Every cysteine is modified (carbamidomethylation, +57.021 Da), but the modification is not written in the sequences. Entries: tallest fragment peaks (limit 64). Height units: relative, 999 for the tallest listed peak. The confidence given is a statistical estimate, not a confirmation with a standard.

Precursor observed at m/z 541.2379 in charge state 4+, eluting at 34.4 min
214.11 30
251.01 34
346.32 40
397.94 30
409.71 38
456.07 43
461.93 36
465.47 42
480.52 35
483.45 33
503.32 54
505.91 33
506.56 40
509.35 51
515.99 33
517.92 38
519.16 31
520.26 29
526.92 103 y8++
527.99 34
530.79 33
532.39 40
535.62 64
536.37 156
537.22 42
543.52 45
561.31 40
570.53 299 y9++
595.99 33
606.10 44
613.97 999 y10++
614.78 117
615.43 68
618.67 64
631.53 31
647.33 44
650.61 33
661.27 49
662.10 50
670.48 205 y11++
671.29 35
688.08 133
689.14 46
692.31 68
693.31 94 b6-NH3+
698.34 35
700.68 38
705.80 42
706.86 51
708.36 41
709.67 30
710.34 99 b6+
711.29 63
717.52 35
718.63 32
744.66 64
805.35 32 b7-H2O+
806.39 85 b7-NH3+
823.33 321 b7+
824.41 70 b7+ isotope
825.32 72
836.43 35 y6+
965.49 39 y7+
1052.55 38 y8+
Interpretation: QVHDDDLLSSSEEECKDR
Probability: 99%
PTMs: only the fixed ones; Error: -0.2 ppm; Backbone bonds with an ion: 7 of 17; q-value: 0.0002; From protein: Emerin (EMD, P50402); Location: 133-150; Species: Homo sapiens; Precursor neutral mass: 2160.922 Da; Order not fixed by the main ion series: Q1-D6, E13-R18

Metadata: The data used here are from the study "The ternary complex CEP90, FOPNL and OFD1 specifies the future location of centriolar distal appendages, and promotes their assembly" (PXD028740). Derived from Homo sapiens. Sample details: strain: HEK293 Flp-In T-REx; material: centrosome-nucleus complexes; extract: streptavidin pull-down (BioID). The enzyme used for digestion was trypsin. Spectra from Orbitrap Fusion, fragmentation method CID. Low-resolution MS/MS; allow 0.5 m/z on fragment masses.